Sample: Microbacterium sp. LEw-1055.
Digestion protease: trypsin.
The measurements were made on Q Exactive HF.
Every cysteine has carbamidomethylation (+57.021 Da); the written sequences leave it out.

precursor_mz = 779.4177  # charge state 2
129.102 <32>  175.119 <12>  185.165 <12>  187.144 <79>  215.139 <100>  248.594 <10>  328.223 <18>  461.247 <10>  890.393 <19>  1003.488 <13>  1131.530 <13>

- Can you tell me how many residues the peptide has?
  Residue count: 14.

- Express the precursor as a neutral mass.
  Computed: 1556.821 Da. Method: (m/z − 1.00728) × 2.

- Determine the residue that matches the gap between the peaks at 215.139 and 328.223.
  Difference 113.084, in line with leucine or isoleucine (L/I) (residue mass 113.084).

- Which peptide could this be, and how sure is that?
  TLLVQLDNAEAQSR - confident

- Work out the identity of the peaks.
  m/z 215.139: b2+
m/z 187.144: a2+
m/z 890.393: y8+
m/z 328.223: b3+
m/z 1003.488: y9+
m/z 1131.530: y10+
m/z 175.119: y1+
m/z 461.247: y4+

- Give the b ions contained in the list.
  b2 and b3.

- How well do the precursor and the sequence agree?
  The deviation from the calculated m/z of 779.4152 is +3.2 ppm.

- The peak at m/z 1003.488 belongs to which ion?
  m/z 1003.488, ion y9+, the last 9 residues (LDNAEAQSR), charge 1+.

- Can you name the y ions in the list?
  y1, y4, y8, y9 and y10.